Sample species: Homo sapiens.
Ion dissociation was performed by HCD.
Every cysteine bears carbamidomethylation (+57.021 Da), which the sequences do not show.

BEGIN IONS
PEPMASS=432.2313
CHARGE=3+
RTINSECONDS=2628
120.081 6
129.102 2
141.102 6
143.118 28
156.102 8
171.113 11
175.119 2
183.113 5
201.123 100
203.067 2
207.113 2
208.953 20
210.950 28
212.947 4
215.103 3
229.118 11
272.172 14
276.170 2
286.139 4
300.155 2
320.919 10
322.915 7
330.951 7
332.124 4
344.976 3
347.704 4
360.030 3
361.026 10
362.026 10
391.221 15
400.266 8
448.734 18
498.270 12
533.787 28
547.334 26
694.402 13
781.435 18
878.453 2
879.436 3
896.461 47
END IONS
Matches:
- DIAVDSFFKPR: firm
Mods: none; Calculated mass: 1293.6717 Da; Mass error: +0.3 ppm; Explained intensity: 75%; Cleavages seen: 9 of 10; Protein match: Uridine phosphorylase 2 (UPP2, O95045); Residues: 162-172; Species: Homo sapiens; Order not fixed by the main ion series: D1-I2
Fragment matches: [(175.119, "y1"), (272.172, "y2"), (400.266, "y3"), (547.334, "y4"), (694.402, "y5"), (347.704, "y5^2"), (781.435, "y6"), (391.221, "y6^2"), (896.461, "y7"), (448.734, "y7^2"), (498.270, "y8^2"), (533.787, "y9^2"), (229.118, "b2"), (300.155, "b3"), (878.453, "y7-H2O"), (879.436, "y7-NH3"), (201.123, "a2"), (143.118, "AV-CO internal"), (171.113, "AV internal"), (203.067, "DS internal"), (215.103, "VD internal"), (276.170, "FK internal"), (286.139, "AVD internal"), (120.081, "imm F")]